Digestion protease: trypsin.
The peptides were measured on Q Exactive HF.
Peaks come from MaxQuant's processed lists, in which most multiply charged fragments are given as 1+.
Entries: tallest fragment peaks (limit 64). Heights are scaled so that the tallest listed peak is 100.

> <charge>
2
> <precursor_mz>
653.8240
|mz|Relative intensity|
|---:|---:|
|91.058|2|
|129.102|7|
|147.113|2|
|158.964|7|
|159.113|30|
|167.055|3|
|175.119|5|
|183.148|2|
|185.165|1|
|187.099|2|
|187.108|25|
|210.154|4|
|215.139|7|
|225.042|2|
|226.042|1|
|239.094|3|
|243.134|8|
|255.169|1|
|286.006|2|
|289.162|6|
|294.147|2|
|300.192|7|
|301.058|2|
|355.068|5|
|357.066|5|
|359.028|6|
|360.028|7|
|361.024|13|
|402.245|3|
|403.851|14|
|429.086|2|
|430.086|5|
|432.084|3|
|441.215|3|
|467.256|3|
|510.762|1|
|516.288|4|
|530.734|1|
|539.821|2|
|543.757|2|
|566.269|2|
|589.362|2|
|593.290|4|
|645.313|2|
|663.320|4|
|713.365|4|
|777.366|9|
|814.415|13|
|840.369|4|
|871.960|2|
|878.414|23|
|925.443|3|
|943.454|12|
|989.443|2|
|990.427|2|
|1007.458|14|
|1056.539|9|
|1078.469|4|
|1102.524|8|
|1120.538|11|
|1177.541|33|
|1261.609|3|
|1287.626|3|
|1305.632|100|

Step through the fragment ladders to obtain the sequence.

Neutral precursor mass: 1305.633 Da, from m/z 653.8240 at charge 2+.

Stepping through the y ions from the C-terminus, beginning from water plus a proton (19.018):
y1 175.119: +156.101 = R
y2 289.162: +114.043 = N
y3 402.245: +113.083 = L/I
y4 516.288: +114.043 = N
y5 663.320: +147.032 = M(+15.99)
y6 777.366: +114.046 = N
y7 878.414: +101.048 = T
y8 1007.458: +129.044 = E
y9 1120.538: +113.080 = L/I
Gap from the last y ion to MH+: 186.10 = a gap that fits S + V (order open)

b series, read from the N-terminus, starting from a proton (1.007):
b2 187.108: +186.101 = a gap that fits S + V (order open)
b3 300.192: +113.084 = L/I

Partial sequence: <gap 186.101>LETNM(+15.99)NLNR. L = Leu or Ile.

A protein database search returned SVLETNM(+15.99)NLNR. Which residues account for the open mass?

186.101 Da is SV, whose residues add up to 186.100.
Its calculated mass is 1305.635 Da, and the precursor gives 1305.633.

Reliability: firm, 99%
Fragment assignments: y1 = 175.119, y2 = 289.162, y3 = 402.245, y4 = 516.288, y5 = 663.320, y6 = 777.366, y7 = 878.414, y8 = 1007.458, y9 = 1120.538, b2 = 187.108, b3 = 300.192, y6-CH4SO = 713.365, y7-CH4SO = 814.415, y8-CH4SO = 943.454, y8-H2O = 989.443, y8-NH3 = 990.427, y9-CH4SO = 1056.539, y9-H2O = 1102.524, a2 = 159.113, p-NH3(2+) = 645.313